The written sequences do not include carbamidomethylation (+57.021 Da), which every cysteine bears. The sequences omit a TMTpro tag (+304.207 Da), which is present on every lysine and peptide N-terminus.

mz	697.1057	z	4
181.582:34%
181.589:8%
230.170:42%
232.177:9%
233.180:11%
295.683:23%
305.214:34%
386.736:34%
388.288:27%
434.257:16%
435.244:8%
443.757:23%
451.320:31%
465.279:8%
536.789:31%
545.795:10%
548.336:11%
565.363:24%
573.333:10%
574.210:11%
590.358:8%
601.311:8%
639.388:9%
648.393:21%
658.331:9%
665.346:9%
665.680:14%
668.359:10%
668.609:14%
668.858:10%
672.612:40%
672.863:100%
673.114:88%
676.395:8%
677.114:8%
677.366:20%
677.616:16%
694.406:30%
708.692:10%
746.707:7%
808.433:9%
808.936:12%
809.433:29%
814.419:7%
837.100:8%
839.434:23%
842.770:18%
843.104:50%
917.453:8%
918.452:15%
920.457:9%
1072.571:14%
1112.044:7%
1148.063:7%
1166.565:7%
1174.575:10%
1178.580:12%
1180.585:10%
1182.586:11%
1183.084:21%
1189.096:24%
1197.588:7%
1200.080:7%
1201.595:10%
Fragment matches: y1 +K 451.32 | y2 +N 565.36 | y3 +E 694.41 | y4 +D 809.43 | y8++ 808.43 | y10+++ +AD 601.31 | b1 +E 434.26 | b2 +R 590.36 | b2++ 295.68 | y2-NH3 548.34 | y3-H2O 676.40 | b2-NH3 573.33 | b4-H3PO4++ 386.74 | b5-H3PO4++ 443.76 | b7-H3PO4 1072.57 | b7-H3PO4++ 536.79 | b9-H3PO4++ 658.33 | precursor-H3PO4++++ 672.61 | cleaved tag 305.21 | precursor-H3PO4++++ isotope 672.86 | precursor-H3PO4++++ 2nd isotope 673.11 | y8++ isotope 808.94
Sequence: ERIS[Phospho]NADENMKDENK (confidence 0.99)
Modifications: phosphorylation on S4
Precursor mass error: +0.1 ppm
Explained intensity: 50%
Protein: Uncharacterized protein (PF3D7_1467600, A0A144A2Q6)
Organism: Plasmodium falciparum
Neutral mass: 2784.394 Da

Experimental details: The sample comes from Plasmodium falciparum 3D7. Sample details: strain: 3D7; material: schizonts; treatment: compound 2 for 2 h then washout for 15 min; extract: phosphopeptides (SMOAC TiO2 and Fe-NTA), high pH reversed-phase fraction; tmt mix: PKG-GFP control, pkg T695A and pkg T695E lines (rapamycin treated), 3 biological x 2 technical replicates; fraction: 4. Protein cleavage by trypsin. Data were collected with HCD fragmentation on Orbitrap Eclipse.